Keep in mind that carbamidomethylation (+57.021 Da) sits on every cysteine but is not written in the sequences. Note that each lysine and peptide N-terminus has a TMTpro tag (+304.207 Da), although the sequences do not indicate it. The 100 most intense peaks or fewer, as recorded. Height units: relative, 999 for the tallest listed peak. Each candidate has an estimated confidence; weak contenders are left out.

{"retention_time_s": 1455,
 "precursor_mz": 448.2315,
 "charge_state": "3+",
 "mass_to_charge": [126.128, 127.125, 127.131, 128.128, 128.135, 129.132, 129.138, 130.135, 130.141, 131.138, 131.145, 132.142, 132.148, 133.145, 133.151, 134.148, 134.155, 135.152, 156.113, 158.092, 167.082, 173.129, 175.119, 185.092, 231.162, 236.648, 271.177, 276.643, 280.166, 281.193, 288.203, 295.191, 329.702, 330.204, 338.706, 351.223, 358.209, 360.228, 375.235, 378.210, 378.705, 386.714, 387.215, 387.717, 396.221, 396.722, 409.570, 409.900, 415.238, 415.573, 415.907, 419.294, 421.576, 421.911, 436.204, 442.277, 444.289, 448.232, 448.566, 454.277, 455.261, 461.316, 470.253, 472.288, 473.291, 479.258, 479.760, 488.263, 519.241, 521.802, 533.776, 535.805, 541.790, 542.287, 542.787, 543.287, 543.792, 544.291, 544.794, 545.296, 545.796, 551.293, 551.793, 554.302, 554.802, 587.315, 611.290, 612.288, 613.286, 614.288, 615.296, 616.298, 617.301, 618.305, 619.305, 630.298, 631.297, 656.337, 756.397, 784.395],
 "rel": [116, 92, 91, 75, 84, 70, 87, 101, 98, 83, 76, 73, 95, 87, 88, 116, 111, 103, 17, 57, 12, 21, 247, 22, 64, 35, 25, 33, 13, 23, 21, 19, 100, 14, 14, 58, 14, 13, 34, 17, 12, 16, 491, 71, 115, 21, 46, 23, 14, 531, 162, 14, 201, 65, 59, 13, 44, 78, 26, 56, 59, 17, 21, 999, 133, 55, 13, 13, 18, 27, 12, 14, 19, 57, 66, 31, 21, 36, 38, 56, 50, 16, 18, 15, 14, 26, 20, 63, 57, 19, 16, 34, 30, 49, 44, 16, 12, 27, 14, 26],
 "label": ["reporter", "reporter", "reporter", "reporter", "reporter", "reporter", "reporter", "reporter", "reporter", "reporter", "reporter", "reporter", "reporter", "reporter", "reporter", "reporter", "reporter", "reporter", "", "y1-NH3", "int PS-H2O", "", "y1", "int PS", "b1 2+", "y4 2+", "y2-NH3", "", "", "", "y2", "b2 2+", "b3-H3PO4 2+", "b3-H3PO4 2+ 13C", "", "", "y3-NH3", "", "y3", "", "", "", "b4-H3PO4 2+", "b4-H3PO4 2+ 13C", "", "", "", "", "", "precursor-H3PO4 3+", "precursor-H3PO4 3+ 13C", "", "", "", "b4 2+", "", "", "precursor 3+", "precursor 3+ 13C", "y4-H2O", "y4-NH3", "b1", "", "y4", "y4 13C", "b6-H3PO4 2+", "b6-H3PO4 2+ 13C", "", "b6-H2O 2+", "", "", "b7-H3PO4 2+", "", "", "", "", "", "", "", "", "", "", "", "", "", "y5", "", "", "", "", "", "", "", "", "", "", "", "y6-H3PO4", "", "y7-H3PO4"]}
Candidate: RQS[Phospho]DPSIR
Confidence: near certain, 99%
Lower-ranked matches: -
Modified residues: phosphorylation on S3; Calculated monoisotopic mass: 1341.6727 Da; Matched intensity: 76%; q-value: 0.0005; Stretches of unproven order: none

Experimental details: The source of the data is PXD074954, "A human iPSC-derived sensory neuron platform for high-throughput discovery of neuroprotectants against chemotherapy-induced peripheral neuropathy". Origin (species): Homo sapiens. Conditions of this sample: run type: fraction series; extract: Fe-NTA phosphopeptide enrichment; fraction: 19. Proteins were proteolysed with trypsin. Acquired on Orbitrap Ascend with HCD.